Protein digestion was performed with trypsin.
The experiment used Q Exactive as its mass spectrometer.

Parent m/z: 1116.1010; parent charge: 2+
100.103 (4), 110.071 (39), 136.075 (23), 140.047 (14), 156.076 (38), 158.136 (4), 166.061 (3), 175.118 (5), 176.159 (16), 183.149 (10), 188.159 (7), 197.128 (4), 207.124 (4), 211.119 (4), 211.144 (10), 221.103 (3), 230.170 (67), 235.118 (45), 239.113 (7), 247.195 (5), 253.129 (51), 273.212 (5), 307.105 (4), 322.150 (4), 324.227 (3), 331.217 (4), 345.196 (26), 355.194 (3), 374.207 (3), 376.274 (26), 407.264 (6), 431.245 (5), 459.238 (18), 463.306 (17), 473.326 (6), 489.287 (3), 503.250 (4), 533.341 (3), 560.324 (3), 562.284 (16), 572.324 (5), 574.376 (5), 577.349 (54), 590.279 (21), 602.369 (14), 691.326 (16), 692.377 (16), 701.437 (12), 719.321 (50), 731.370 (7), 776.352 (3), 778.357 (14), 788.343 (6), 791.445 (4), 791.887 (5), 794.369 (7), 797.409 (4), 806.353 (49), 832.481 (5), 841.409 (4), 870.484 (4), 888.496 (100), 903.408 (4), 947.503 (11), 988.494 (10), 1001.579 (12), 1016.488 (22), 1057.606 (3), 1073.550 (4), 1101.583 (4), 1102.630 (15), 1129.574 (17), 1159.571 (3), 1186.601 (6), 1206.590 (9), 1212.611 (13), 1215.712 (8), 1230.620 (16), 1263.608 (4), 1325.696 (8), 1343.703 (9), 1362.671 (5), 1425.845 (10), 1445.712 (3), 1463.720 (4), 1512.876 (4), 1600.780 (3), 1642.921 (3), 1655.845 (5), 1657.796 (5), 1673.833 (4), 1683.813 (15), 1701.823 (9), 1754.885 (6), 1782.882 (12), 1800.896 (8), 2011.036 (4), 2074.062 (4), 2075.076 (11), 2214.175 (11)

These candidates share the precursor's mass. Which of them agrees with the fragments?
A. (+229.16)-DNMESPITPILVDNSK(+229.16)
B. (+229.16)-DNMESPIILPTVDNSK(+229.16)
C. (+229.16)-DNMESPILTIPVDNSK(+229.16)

C
Tally of matched b and y ions: 15 for A, 17 for B and 21 for C.

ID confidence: almost certain, 99%
Identified fragments: 183.149 (internal PI-CO), 197.128 (internal PV), 211.144 (internal PI), 230.170 (whole tag), 324.227 (internal PIL), 345.196 (b1), 376.274 (y1), 431.245 (a2), 459.238 (b2), 463.306 (y2), 560.324 (y3-NH3), 562.284 (a3), 577.349 (y3), 590.279 (b3), 691.326 (a4), 692.377 (y4), 719.321 (b4), 778.357 (a5), 788.343 (b5-H2O), 791.445 (y5), 806.353 (b5), 870.484 (y6-H2O), 888.496 (y6), 903.408 (b6), 988.494 (a7), 1001.579 (y7), 1016.488 (b7), 1101.583 (a8), 1102.630 (y8), 1129.574 (b8), 1212.611 (b9-H2O), 1215.712 (y9), 1230.620 (b9), 1325.696 (b10-H2O), 1343.703 (b10), 1425.845 (y11), 1512.876 (y12)